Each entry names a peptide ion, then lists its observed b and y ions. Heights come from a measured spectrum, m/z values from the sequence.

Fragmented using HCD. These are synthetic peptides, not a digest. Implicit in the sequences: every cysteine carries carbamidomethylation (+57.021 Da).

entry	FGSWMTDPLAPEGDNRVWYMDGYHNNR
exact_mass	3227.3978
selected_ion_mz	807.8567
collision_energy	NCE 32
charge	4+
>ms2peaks
175.119   6 "y1"
205.097   13 "b2"
270.635   6 "y4++"
289.162   2 "y2"
292.129   10 "b3"
380.678   8 "y6++"
403.205   5 "y3"
438.191   2 "y7++"
478.208   5 "b4"
503.712   1 "y8++"
540.264   7 "y4"
575.595   1 "y13+++"
609.249   1 "b5"
703.327   2 "y5"
708.310   23 "y17+++"
710.297   1 "b6"
731.989   8 "y18+++"
760.349   30 "y6"
802.034   12 "y20+++"
825.324   6 "b7"
862.889   22 "y13++"
875.375   7 "y7"
920.403   2 "y14++"
948.913   14 "y15++"
1006.416   5 "y8"
1013.435   8 "y16++"
1035.460   2 "b9"
1061.961   100 "y17++"
1097.480   34 "y18++"
1154.022   8 "y19++"
1169.479   3 "y9"
1202.548   13 "y20++"
1203.550   12 "b11"
1260.062   2 "y21++"
1355.559   1 "y10"

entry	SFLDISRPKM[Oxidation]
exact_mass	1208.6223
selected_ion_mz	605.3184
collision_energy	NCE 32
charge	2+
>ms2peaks
166.053   35 "y1"
235.108   98 "b2"
294.148   4 "y2"
348.192   12 "b3"
374.213   9 "y6++"
391.201   13 "y3"
431.726   10 "y7++"
463.219   27 "b4"
488.268   36 "y8++"
547.302   9 "y4"
561.802   8 "y9++"
576.303   5 "b5"
634.334   68 "y5"
747.418   52 "y6"
819.436   18 "b7"
862.445   100 "y7"
975.529   69 "y8"
1044.584   12 "b9"

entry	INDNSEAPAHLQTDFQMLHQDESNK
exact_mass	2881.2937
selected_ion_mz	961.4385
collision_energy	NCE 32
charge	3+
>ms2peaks
147.113   33 "y1"
228.134   53 "b2"
261.156   25 "y2"
343.161   39 "b3"
348.188   39 "y3"
429.191   18 "y7++"
457.204   12 "b4"
477.230   37 "y4"
485.733   5 "y8++"
551.253   7 "y9++"
592.257   60 "y5"
688.817   9 "y11++"
720.316   46 "y6"
857.375   100 "y7"
917.425   12 "y15++"
970.459   32 "y8"
985.955   33 "y16++"
1021.473   9 "y17++"
1049.465   16 "b10"
1070.000   54 "y18++"
1082.000   7 "b19++"
1101.499   30 "y9"
1105.518   32 "y19++"
1162.549   9 "b11"
1170.040   9 "y20++"
1213.556   25 "y21++"
1229.558   7 "y10"
1270.577   12 "y22++"
1311.580   5 "b23++"
1328.091   11 "y23++"
1376.626   35 "y11"
1491.653   16 "y12"
1592.701   14 "y13"
1720.760   11 "y14"
1833.844   9 "y15"

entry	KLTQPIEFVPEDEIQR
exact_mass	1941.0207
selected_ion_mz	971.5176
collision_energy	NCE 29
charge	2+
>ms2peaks
175.119   5 "y1"
242.186   5 "b2"
343.234   5 "b3"
416.262   5 "y3"
471.293   14 "b4"
545.304   18 "y4"
660.331   5 "y5"
681.429   5 "b6"
736.375   9 "y12++"
810.472   5 "b7"
886.427   68 "y7"
957.540   5 "b8"
985.495   18 "y8"
1056.609   18 "b9"
1132.563   27 "y9"
1261.606   23 "y10"
1374.690   9 "y11"
1471.743   100 "y12"
1700.849   9 "y14"

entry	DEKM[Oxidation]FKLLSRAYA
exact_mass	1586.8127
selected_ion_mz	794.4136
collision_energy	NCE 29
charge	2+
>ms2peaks
245.077   6 "b2"
253.118   6 "y2"
373.172   38 "b3"
480.257   12 "y4"
520.207   19 "b4"
567.289   50 "y5"
608.331   31 "y10++"
632.840   12 "b10++"
667.276   12 "b5"
668.358   12 "b11++"
672.379   56 "y11++"
680.373   69 "y6"
736.900   56 "y12++"
749.890   31 "b12++"
793.457   100 "y7"
908.455   6 "b7"
921.552   56 "y8"
1068.620   69 "y9"
1215.655   12 "y10"

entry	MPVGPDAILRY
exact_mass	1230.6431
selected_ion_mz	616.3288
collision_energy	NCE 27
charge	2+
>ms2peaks
229.101   13 "b2"
328.169   41 "b3"
338.182   3 "y2"
385.190   15 "b4"
424.237   8 "y7++"
451.266   4 "y3"
452.748   4 "y8++"
502.282   9 "y9++"
525.792   7 "b10++"
550.809   100 "y10++"
564.350   3 "y4"
597.270   3 "b6"
635.388   8 "y5"
668.307   1 "b7"
750.414   2 "y6"
781.391   1 "b8"
847.467   20 "y7"
904.489   50 "y8"
1003.557   20 "y9"
1100.610   10 "y10"

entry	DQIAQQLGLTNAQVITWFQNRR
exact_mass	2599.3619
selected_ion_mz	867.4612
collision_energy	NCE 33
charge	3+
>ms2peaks
175.119   11 "y1"
244.093   100 "b2"
357.177   27 "b3"
428.214   13 "b4"
766.908   6 "y12++"
817.432   21 "y13++"
873.974   12 "y14++"
902.484   85 "y15++"
959.026   66 "y16++"
1023.056   42 "y17++"
1087.085   35 "y18++"
1122.603   69 "y19++"
1179.146   18 "y20++"

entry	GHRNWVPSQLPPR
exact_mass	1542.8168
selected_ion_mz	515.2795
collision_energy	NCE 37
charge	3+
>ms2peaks
175.119   37 "y1"
195.088   5 "b2"
233.119   3 "b4++"
272.172   7 "y2"
326.159   27 "b5++"
351.189   4 "b3"
369.224   42 "y3"
375.693   7 "b6++"
397.730   5 "y7++"
465.232   17 "b4"
482.309   22 "y4"
610.367   15 "y5"
651.311   27 "b5"
697.399   33 "y6"
750.379   25 "b6"
794.452   100 "y7"
1062.523   2 "b9"